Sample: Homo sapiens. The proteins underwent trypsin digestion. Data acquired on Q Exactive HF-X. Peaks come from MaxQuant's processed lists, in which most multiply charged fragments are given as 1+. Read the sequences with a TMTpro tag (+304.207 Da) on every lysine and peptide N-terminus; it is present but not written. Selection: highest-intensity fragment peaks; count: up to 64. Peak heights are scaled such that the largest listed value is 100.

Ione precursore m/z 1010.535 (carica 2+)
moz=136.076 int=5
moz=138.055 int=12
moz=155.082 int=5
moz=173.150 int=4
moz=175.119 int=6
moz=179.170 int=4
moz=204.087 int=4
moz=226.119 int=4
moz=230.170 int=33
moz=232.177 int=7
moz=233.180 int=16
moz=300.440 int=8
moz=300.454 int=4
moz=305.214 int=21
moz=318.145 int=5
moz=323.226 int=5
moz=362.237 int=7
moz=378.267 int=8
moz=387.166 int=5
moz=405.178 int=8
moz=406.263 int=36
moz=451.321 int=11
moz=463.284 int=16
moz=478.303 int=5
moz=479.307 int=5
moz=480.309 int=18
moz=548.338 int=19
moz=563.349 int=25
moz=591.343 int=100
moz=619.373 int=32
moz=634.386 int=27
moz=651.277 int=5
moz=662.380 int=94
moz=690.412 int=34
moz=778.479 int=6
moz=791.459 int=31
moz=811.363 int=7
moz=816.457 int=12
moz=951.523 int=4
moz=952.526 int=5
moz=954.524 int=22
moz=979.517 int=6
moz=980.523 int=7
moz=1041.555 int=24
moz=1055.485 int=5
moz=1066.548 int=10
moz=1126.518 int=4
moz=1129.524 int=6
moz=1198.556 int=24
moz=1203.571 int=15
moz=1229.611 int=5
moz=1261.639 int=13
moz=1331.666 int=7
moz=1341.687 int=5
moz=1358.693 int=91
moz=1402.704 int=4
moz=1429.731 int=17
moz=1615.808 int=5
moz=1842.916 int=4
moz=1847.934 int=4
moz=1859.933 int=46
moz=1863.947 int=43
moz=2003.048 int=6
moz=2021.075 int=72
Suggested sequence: TGQAPGYSYTAAN(-17.03)K (prob. 0.75)
Fragment assignments: imm(Y) 136.076, internal-PG 155.082, internal-APG 226.119, whole tag 305.214, internal-PGY 318.145, a1 378.267, internal-PGYS 405.178, b1 406.263, y1 451.321, b2 463.284, y2 548.338, a3 563.349, b3 591.343, y3 619.373, a4 634.386, b4 662.380, y4 690.412, y5 791.459, b6 816.457, a7 951.523, a7 13C 952.526, y6 954.524, b7 979.517, b7 13C 980.523, y7 1041.555, b8 1066.548, b9 1229.611, y9 1261.639, y10 1358.693, y11 1429.731